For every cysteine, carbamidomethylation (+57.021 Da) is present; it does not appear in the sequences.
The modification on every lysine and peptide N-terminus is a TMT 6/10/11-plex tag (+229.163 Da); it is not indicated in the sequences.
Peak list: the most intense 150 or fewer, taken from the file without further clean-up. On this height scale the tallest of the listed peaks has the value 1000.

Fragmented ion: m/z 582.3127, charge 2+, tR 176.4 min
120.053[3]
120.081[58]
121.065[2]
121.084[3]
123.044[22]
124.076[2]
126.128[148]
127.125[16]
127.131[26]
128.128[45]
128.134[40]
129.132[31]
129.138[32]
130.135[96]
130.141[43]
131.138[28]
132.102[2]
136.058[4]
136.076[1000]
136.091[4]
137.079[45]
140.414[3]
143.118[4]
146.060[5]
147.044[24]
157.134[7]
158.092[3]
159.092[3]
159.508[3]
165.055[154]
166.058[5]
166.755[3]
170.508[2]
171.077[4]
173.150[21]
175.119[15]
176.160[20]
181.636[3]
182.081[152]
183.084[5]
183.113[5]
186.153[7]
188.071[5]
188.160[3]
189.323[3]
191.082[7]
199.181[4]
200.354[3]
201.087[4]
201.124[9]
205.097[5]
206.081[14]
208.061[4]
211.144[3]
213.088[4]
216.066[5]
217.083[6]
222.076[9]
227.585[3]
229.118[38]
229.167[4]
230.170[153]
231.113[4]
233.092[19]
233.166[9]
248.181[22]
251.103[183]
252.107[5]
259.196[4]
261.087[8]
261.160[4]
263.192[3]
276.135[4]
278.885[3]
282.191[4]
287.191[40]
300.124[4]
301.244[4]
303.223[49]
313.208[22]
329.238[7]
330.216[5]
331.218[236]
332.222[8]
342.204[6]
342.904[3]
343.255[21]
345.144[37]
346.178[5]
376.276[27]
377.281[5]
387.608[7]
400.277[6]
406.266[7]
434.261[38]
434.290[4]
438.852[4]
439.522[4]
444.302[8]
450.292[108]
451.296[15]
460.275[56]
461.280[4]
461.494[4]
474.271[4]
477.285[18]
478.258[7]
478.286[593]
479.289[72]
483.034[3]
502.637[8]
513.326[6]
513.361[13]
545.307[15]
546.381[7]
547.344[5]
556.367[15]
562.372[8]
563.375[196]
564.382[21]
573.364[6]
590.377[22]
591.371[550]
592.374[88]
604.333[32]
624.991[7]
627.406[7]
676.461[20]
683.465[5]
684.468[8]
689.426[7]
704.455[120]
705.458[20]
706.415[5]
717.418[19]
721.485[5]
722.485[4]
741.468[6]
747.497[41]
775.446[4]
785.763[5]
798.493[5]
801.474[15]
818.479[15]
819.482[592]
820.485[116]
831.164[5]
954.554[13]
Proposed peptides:
- TFIIDYY: confident
Modifications: only the fixed ones
Calculated mass: 1162.6113 Da
Bonds covered: 6 of 6
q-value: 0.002
Organism: Homo sapiens
Precursor neutral mass: 1162.611 Da
Peptide ends: one end was not made by the enzyme
Interpreted peaks: 182.081 (y1 +Y); 345.144 (y2 +Y); 331.218 (b1 +T); 478.286 (b2 +F); 591.371 (b3 +I); 704.455 (b4 +I); 819.482 (b5 +D); 460.275 (b2-H2O); 573.364 (b3-H2O); 801.474 (b5-H2O); 303.223 (a1); 450.292 (a2); 563.375 (a3); 676.461 (a4); 201.124 (int ID-CO); 229.118 (int ID); 233.166 (int FI-CO); 261.160 (int FI); 342.204 (int IID); 120.081 (imm(F)); 136.076 (imm(Y)); 230.170 (tag ion); 126.128 (tag reporter); 127.125 (tag reporter); 127.131 (tag reporter); 128.128 (tag reporter); 128.134 (tag reporter); 129.132 (tag reporter); 129.138 (tag reporter); 130.135 (tag reporter); 130.141 (tag reporter); 131.138 (tag reporter); 121.084 (imm(F) iso1); 137.079 (imm(Y) iso1); 183.084 (y1 iso1); 332.222 (b1 iso1); 451.296 (a2 iso1); 461.280 (b2-H2O iso1); 479.289 (b2 iso1); 564.382 (a3 iso1); 592.374 (b3 iso1); 705.458 (b4 iso1); 820.485 (b5 iso1)

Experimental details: The sample material stems from Homo sapiens. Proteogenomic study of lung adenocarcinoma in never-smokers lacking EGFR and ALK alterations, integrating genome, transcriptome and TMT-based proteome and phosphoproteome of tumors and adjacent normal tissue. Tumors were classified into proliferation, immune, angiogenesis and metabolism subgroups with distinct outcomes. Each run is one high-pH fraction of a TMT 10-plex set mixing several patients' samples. Conditions of this sample: material: lung tissue; clinical group: never-smoker lung adenocarcinoma without EGFR or ALK alteration; extract: tryptic peptides, high-pH reversed-phase fraction, global proteome; fraction: 7. enzyme=trypsin. For these measurements the instrument was Q Exactive and fragmentation was done by HCD.